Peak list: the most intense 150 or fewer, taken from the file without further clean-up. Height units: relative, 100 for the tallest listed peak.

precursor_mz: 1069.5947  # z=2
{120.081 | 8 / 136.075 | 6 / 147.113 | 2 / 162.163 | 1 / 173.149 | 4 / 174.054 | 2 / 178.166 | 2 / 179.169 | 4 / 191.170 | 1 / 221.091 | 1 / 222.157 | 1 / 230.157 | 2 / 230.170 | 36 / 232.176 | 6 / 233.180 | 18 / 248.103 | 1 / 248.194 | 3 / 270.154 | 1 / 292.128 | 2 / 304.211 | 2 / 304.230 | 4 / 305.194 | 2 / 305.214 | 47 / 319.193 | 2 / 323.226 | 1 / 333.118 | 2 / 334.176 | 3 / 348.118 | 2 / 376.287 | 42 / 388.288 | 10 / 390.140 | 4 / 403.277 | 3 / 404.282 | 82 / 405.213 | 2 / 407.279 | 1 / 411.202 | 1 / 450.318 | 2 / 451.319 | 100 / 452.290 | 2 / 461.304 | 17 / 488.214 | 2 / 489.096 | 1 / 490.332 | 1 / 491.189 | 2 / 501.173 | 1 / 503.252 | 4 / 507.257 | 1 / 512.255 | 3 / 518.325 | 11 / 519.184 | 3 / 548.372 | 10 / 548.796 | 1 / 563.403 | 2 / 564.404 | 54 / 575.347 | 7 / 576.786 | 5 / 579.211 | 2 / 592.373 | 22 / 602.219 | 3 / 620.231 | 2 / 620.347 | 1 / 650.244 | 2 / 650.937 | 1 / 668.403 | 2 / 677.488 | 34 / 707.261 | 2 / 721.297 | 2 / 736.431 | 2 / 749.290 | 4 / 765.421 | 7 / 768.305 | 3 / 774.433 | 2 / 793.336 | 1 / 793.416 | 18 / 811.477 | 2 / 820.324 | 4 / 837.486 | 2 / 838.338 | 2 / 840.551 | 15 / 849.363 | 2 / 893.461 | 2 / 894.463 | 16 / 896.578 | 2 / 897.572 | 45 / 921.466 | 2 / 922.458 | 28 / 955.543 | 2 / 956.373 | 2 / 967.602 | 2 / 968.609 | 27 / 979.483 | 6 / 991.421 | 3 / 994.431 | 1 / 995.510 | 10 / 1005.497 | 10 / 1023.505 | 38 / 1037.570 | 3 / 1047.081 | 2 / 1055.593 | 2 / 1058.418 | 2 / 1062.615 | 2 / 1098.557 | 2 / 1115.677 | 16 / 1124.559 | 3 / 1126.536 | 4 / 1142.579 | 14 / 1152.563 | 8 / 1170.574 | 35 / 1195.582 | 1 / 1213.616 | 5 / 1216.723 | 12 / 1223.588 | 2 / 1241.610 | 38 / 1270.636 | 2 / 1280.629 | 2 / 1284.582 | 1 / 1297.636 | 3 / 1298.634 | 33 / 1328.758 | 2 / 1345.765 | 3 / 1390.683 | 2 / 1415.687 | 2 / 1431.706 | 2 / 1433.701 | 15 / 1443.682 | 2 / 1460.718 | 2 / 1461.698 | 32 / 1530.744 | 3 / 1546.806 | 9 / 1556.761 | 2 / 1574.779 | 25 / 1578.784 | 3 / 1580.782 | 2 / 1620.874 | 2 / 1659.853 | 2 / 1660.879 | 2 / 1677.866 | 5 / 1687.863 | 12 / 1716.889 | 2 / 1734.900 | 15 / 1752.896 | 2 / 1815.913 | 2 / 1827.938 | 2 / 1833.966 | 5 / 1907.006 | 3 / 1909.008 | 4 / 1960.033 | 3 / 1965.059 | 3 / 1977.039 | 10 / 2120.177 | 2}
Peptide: [+304.2071]-VGGGW[+31.9898]ETFAGYLLK[+304.2071]
Estimated probability: 0.90
Formula: C88[13C]14H154N18[15N]4O27; Calculated monoisotopic mass: 2137.1705 Da; Precursor error: +2.0 ppm; Intensity explained: 74%; Backbone bonds with an ion: 13 of 13; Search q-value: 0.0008; Protein match: Growth arrest-specific protein 2 (Gas2, P11862); Species: Mus musculus
Interpreted peaks: y1 = 451.319, y2 = 564.404, y3 = 677.488, y4 = 840.551, y5 = 897.572, y6 = 968.609, y7 = 1115.677, y8 = 1216.723, y9 = 1345.765, y12 = 1677.866, y13 = 1734.900, b1 = 404.282, b2 = 461.304, b3 = 518.325, b4 = 575.347, b5 = 793.416, b6 = 922.458, b7 = 1023.505, b8 = 1170.574, b9 = 1241.610, b10 = 1298.634, b11 = 1461.698, b12 = 1574.779, b13 = 1687.863, y10-NH3 = 1546.806, y13-H2O = 1716.889, b7-H2O = 1005.497, b8-H2O = 1152.563, b10-H2O = 1280.629, b11-H2O = 1443.682, b12-H2O = 1556.761, a1 = 376.287, a3 = 490.332, a5 = 765.421, a6 = 894.463, a7 = 995.510, a8 = 1142.579, a9 = 1213.616, a10 = 1270.636, a11 = 1433.701, int GY = 221.091, int AGY = 292.128, int GGW[+31.9898] = 333.118, int GYL = 334.176, int W[+31.9898]E = 348.118, int GGGW[+31.9898] = 390.140, int AGYL = 405.213, imm F = 120.081, imm Y = 136.075, tag ion = 305.214

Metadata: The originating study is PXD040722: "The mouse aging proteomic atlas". The sample was taken from Mus musculus. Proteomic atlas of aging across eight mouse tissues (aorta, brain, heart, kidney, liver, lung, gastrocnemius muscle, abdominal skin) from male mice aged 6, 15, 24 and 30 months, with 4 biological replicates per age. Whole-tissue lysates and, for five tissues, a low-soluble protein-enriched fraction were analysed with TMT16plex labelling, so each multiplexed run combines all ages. Sample conditions: strain: C57BL/6J; genotype: wild type; mixed in run: ages 6, 15, 24 and 30 months. The protein sample was treated with trypsin for digestion. The data come from Orbitrap Fusion Lumos.